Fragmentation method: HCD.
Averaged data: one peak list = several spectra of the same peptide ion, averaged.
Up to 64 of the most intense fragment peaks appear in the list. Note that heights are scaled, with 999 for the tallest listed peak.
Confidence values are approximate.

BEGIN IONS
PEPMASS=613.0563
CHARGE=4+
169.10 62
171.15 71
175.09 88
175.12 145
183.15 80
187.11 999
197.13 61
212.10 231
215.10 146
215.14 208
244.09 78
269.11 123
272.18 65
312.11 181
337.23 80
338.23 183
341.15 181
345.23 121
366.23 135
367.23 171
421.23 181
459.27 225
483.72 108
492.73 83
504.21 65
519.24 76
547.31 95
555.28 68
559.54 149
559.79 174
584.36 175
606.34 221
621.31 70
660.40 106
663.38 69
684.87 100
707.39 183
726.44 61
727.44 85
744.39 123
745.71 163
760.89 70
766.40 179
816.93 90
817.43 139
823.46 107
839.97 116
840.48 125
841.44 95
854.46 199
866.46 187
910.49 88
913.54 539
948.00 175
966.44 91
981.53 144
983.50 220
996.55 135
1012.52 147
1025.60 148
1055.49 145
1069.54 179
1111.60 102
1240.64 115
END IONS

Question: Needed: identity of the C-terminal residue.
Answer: That is arginine (R).

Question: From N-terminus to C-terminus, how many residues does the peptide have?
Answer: Peptide length = 20 residues.

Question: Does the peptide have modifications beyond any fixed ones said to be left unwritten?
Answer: None to report.

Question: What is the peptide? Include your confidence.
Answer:
* DVPNEYSIYKEKEFTFNGIR (confidence 99%)

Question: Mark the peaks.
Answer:
y1 175.12
y3 345.23
y4 459.27
y5 606.34
y6 707.39
y7 854.46
y8 983.50
y9 1111.60
y10 1240.64
y11^2 684.87
y12^2 766.40
y14^2 866.46
y15^2 948.00
y16^2 1012.52
y17^2 1069.54
y18^3 745.71
y18^4 559.54
b2 215.10
a2 187.11
internal VP 197.13
internal PN 212.10
internal NE 244.09
internal PNE 341.15
internal PNEY 504.21
y18^4 isotope 559.79